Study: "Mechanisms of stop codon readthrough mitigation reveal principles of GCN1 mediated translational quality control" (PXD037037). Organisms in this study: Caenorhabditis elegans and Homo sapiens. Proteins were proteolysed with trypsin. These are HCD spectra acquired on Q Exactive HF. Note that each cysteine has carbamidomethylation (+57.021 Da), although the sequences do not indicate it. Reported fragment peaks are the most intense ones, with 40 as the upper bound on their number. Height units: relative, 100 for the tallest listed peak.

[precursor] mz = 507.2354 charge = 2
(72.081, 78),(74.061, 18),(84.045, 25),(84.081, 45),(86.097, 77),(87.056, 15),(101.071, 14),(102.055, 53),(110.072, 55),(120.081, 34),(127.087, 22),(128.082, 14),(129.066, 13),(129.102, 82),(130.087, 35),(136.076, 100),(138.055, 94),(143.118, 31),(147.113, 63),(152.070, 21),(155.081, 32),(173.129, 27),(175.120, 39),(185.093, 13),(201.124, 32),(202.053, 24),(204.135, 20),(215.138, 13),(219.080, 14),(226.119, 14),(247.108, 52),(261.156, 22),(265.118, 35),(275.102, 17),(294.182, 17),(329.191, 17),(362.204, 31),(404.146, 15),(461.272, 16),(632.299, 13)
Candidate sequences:
* EYEMVTNK 99%
Calculated monoisotopic mass: 1012.4535 Da
Precursor mass error: +2.7 ppm
Explained intensity: 48%
Backbone bonds with an ion: 4 of 7
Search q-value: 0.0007
Protein's organism: Caenorhabditis elegans
Peak identities:
(72.081, 78) = Imm-V,(74.061, 18) = Imm-T,(84.045, 25) = Imm-E-H2O,(84.081, 45) = Imm-K-NH3,(86.097, 77) = ?,(87.056, 15) = Imm-N,(101.071, 14) = ?,(102.055, 53) = a1,(110.072, 55) = ?,(120.081, 34) = ?,(127.087, 22) = ?,(128.082, 14) = ?,(129.066, 13) = ?,(129.102, 82) = y1-H2O,(130.087, 35) = y1-NH3,(136.076, 100) = Imm-Y,(138.055, 94) = ?,(143.118, 31) = ?,(147.113, 63) = y1,(152.070, 21) = ?,(155.081, 32) = ?,(173.129, 27) = ?,(175.120, 39) = ?,(185.093, 13) = ?,(201.124, 32) = ?,(202.053, 24) = ?,(204.135, 20) = ?,(215.138, 13) = ?,(219.080, 14) = ?,(226.119, 14) = ?,(247.108, 52) = ?,(261.156, 22) = y2,(265.118, 35) = a2,(275.102, 17) = b2-H2O,(294.182, 17) = ?,(329.191, 17) = ?,(362.204, 31) = y3,(404.146, 15) = b3-H2O,(461.272, 16) = y4,(632.299, 13) = ?